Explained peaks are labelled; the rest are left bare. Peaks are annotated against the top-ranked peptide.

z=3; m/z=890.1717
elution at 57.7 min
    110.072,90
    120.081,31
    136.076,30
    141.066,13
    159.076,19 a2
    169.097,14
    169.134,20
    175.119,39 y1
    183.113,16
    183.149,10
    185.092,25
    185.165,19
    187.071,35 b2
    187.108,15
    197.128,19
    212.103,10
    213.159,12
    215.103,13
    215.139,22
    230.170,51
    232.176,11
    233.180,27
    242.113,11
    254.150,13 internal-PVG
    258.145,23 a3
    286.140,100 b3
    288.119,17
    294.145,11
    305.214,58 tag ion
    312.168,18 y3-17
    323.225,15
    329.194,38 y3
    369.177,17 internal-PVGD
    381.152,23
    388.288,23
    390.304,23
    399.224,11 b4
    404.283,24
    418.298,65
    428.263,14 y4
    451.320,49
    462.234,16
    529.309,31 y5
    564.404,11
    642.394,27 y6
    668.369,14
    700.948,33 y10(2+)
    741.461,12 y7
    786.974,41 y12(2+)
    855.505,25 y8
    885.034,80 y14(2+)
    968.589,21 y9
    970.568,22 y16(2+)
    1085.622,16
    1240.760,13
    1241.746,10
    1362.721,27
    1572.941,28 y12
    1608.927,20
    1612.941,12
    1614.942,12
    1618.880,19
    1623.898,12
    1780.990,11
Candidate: ADVLTTGAGNPVGDK[TMTpro]LNVITVGPR
Posterior probability: 0.99
PTMs: a TMTpro tag on K15
Molecular formula: C110[13C]7H199N31[15N]2O37
Calculated monoisotopic mass: 2667.4880 Da
Intensity explained: 44%
From protein: Catalase (CAT, P04040)
Position in protein: 24-47
Species: Homo sapiens
Neutral mass: 2667.493 Da
Order not shown by the fragments: A1-D2, T5-A8, G9-N10, P11-V12, G13-D14, G22-P23

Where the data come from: organism=Homo sapiens. Experimental condition: strain: PC3; fraction: 12. The proteins were cleaved with trypsin. Peptides were fragmented with HCD and the spectra were recorded on Q Exactive.